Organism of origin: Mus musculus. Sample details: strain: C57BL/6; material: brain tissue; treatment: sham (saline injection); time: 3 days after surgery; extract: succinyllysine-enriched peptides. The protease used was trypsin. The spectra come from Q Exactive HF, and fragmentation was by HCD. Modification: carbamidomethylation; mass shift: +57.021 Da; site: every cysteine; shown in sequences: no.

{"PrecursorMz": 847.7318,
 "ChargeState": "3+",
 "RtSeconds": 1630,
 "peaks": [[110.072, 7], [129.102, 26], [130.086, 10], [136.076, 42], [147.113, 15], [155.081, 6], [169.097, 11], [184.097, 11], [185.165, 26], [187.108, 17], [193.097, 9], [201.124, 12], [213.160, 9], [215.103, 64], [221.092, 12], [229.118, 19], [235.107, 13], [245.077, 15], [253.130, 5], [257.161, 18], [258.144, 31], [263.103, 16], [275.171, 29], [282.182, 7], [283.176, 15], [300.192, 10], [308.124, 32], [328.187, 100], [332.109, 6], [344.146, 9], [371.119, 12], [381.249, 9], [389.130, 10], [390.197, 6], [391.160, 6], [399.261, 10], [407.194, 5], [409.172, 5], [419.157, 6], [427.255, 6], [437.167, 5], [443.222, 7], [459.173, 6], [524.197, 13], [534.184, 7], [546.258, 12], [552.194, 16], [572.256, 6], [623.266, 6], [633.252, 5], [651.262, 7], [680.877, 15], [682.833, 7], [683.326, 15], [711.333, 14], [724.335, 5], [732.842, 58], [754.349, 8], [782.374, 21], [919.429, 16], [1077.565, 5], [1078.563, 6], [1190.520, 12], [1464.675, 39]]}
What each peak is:
mz,ion
147.113,y1 +K
275.171,y2 +Q
390.197,y3 +D
711.333,y6 +GTY
782.374,y7 +A
919.429,y8 +H
1464.675,y12
732.842,y12 2+
215.103,b2 +VD
328.187,b3 +L
427.255,b4 +V
129.102,y1-H2O
130.086,y1-NH3
257.161,y2-H2O
258.144,y2-NH3
724.335,y12-NH3 2+
187.108,a2
300.192,a3
399.261,a4
155.081,int(PG)
185.165,int(LV-CO)
193.097,int(GY-CO)
201.124,int(DL-CO)
213.160,int(LV)
221.092,int(GY)
229.118,int(DL)
245.077,int(DE)
308.124,int(SGY)
332.109,int(DES)
344.146,int(VDE)
389.130,int(DESG)
407.194,int(SGYV)
437.167,int(ESGY)
546.258,int(PGYK(+100.02))
754.349,int(PGYK(+100.02)HA)
110.072,imm H
136.076,imm Y
What it could be:
1) VDLVDESGYVPGYK(+100.02)HAGTYDQK 90%
PTMs: succinylation on K14
Elemental formula: C113H165N27O40
Calculated mass: 2540.1707 Da
Mass error: +1.1 ppm
Cleavages seen: 10 of 21
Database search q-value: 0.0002